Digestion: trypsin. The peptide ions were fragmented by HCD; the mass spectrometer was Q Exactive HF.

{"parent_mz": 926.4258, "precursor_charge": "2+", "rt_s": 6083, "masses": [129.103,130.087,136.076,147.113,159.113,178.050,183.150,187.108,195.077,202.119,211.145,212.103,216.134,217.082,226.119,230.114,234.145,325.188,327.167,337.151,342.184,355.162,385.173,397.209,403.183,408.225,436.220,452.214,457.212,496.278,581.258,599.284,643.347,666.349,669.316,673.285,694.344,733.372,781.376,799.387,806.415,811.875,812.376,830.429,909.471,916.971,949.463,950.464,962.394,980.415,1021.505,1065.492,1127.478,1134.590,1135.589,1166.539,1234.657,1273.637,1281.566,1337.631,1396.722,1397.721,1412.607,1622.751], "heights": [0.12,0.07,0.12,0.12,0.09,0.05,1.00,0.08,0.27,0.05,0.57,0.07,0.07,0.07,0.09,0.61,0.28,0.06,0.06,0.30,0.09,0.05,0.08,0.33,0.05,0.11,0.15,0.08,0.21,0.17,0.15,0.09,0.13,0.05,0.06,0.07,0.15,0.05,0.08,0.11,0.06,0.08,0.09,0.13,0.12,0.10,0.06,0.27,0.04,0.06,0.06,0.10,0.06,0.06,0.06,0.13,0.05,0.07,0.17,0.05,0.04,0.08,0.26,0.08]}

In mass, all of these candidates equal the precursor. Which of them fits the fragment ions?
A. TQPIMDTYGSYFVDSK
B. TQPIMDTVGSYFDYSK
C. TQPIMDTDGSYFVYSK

Answer: C, TQPIMDTDGSYFVYSK.

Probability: 99%
Ion assignments: 147.113: y1 | 234.145: y2 | 397.209: y3 | 496.278: y4 | 643.347: y5 | 806.415: y6 | 950.464: y8 | 1065.492: y9 | 1166.539: y10 | 1281.566: y11 | 1412.607: y12 | 1622.751: y14 | 811.875: y14++ | 230.114: b2 | 327.167: b3 | 129.103: y1-H2O | 130.087: y1-NH3 | 216.134: y2-H2O | 212.103: b2-H2O | 202.119: a2 | 342.184: internal PIM | 457.212: internal PIMD | 673.285: internal PIMDTD | 136.076: immonium Y | 812.376: y14++ 13C